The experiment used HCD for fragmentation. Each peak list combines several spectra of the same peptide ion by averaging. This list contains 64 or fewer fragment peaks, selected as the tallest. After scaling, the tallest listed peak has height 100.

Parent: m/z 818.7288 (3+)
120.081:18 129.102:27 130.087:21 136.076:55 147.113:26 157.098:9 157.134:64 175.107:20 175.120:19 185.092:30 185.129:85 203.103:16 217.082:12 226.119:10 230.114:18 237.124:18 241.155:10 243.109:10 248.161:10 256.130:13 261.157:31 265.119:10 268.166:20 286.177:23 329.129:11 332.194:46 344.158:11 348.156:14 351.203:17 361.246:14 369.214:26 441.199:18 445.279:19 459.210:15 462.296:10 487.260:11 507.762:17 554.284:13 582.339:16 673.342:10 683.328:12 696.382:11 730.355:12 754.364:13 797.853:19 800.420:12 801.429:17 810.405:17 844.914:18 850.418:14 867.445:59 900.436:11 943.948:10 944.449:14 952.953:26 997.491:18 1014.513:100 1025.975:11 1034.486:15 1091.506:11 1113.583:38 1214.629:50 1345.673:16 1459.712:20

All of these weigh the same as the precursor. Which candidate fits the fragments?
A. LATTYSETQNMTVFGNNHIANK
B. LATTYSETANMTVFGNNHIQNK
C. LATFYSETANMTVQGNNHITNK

Option: A; peptide: LATTYSETQNMTVFGNNHIANK.

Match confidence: 0.99
Annotated peaks: Imm-F 120.081 | y1-H2O 129.102 | y1-NH3 130.087 | Imm-Y 136.076 | y1 147.113 | a2 157.134 | int(TT-CO) 175.107 | int(TT-H2O) 185.092 | b2 185.129 | int(TT) 203.103 | int(SE) 217.082 | int(TQ) 230.114 | int(TY-CO) 237.124 | int(QN) 243.109 | y2 261.157 | int(TY) 265.119 | b3-H2O 268.166 | b3 286.177 | y3 332.194 | int(TQN) 344.158 | b4-H2O 369.214 | y4 445.279 | y9²⁺ 507.762 | y5 582.339 | y12²⁺ 673.342 | y6 696.382 | y13²⁺ 730.355 | y15²⁺ 844.914 | y8-NH3 850.418 | y8 867.445 | y16-H2O²⁺ 900.436 | y17-H2O²⁺ 943.948 | y17-H2O²⁺ iso1 944.449 | y17²⁺ 952.953 | y9-NH3 997.491 | y9 1014.513 | y18-NH3²⁺ 1025.975 | y18²⁺ 1034.486 | b10-H2O 1091.506 | y10 1113.583 | y11 1214.629 | y12 1345.673 | y13 1459.712